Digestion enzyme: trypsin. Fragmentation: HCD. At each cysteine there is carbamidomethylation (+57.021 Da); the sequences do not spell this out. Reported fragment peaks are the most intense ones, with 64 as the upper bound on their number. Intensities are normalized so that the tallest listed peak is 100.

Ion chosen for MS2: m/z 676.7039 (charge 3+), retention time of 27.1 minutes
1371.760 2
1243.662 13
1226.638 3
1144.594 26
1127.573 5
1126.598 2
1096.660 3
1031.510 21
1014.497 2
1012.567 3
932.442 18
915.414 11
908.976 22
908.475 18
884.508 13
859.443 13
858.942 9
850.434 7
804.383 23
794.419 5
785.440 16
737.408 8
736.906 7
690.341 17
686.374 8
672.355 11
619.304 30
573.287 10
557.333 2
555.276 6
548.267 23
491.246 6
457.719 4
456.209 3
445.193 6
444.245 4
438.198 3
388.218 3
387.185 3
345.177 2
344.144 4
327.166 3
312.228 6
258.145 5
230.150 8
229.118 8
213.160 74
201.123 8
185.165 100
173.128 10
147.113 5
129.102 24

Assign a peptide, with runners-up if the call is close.
* VLVEDTKVLVQNAAGSQEK | 99%

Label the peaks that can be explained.
  129.102 y1-H2O
  147.113 y1
  185.165 a2
  201.123 VE-CO internal
  213.160 b2
  229.118 VE internal
  230.150 TK internal
  258.145 y2-H2O
  312.228 b3
  327.166 DTK-H2O internal
  344.144 VED internal
  345.177 DTK internal
  387.185 y3-NH3
  444.245 DTKV internal
  445.193 VEDT internal
  457.719 y9-H2O++
  491.246 y4
  548.267 y5
  619.304 y6
  690.341 y7
  736.906 y14++
  737.408 y14++ isotope
  785.440 b7
  794.419 y15++
  804.383 y8
  850.434 y16-NH3++
  858.942 y16++
  859.443 y16++ isotope
  884.508 b8
  908.475 y17++
  908.976 y17++ isotope
  915.414 y9-NH3
  932.442 y9
  1031.510 y10
  1096.660 b10
  1127.573 y11-NH3
  1144.594 y11
  1226.638 y12-NH3
  1243.662 y12
  1371.760 y13

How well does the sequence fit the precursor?
Computed m/z 676.7039, giving 0.0 ppm error.

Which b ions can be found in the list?
b2, b3, b7, b8 and b10.